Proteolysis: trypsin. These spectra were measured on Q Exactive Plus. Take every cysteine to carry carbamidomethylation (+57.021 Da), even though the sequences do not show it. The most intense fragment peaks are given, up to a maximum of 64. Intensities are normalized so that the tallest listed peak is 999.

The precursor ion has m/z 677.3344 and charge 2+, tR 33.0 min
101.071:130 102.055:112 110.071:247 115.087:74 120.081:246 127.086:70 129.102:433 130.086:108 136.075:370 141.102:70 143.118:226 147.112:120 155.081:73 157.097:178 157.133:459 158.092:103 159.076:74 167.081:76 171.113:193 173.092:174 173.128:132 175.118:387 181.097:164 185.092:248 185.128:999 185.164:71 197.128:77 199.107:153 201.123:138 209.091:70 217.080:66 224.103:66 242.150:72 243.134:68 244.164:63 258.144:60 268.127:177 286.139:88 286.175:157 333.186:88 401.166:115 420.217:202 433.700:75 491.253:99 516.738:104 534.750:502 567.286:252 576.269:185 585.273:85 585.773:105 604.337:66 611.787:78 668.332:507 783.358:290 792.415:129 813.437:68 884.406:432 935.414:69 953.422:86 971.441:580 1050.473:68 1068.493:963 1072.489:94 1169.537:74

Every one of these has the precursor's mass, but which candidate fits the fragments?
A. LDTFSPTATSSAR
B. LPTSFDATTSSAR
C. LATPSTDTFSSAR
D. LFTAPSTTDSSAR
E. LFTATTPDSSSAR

C

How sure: 0.99
Fragment assignments:
185.128	b2+
1068.493	y10+
971.441	y9+
668.332	y6+
534.750	y10++
157.133	a2+
884.406	y8+
175.118	y1+
783.358	y7+
567.286	y5+
185.092	int. PS
120.081	imm(F)
420.217	y4+
171.113	int. TP-CO
576.269	y11-H2O++
157.097	int. PS-CO
268.127	int. TPS-H2O
173.092	int. AT
181.097	int. TP-H2O
286.175	b3+
199.107	int. TP
401.166	int. PSTD
585.773	y11++ isotope
158.092	y1-NH3+
333.186	y3+
286.139	int. TPS
953.422	y9-H2O+
585.273	y11++
611.787	y12-H2O++
167.081	int. PS-H2O
433.700	y8-H2O++
1169.537	y11+
159.076	int. SA
155.081	int. AT-H2O
1050.473	y10-H2O+
217.080	int. TD